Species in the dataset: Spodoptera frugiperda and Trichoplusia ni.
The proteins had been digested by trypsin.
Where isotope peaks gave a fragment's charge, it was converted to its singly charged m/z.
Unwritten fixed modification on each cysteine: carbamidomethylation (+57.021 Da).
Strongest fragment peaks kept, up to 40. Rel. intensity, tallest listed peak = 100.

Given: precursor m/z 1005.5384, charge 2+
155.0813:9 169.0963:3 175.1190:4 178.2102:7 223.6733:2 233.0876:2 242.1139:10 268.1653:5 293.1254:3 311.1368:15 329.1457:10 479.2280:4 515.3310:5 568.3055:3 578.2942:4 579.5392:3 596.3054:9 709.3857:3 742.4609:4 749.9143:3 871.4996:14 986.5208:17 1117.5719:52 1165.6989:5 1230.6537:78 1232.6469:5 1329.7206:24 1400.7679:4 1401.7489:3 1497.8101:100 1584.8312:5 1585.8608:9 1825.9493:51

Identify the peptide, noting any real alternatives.
LAPGSSPAVLMDENLLNLR (0.99)

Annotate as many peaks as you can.
155.0813 [internal PG], 169.0963 [internal AP], 175.1190 [y1], 242.1139 [internal PGS], 268.1653 [internal PAV], 329.1457 [internal PGSS], 515.3310 [y4], 742.4609 [y6], 871.4996 [y7], 986.5208 [y8], 1117.5719 [y9], 1230.6537 [y10], 1329.7206 [y11], 1400.7679 [y12], 1497.8101 [y13], 1584.8312 [y14], 1825.9493 [y17]

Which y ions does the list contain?
y1, y4, y6, y7, y8, y9, y10, y11, y12, y13, y14 and y17.

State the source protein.
1-phosphatidylinositol 3-phosphate 5-kinase-like isoform X1 (LOC113498026, A0A7E5VZC6, Trichoplusia ni), residues 961 to 979; it is shared, with other genes numbering 1.

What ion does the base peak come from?
Peak m/z 1497.8101 -> y13: the last 13 residues (PAVLMDENLLNLR), charge 1+.

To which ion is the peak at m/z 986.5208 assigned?
That's y8 at m/z 986.5208, in other words the last 8 residues (DENLLNLR), charge 1+.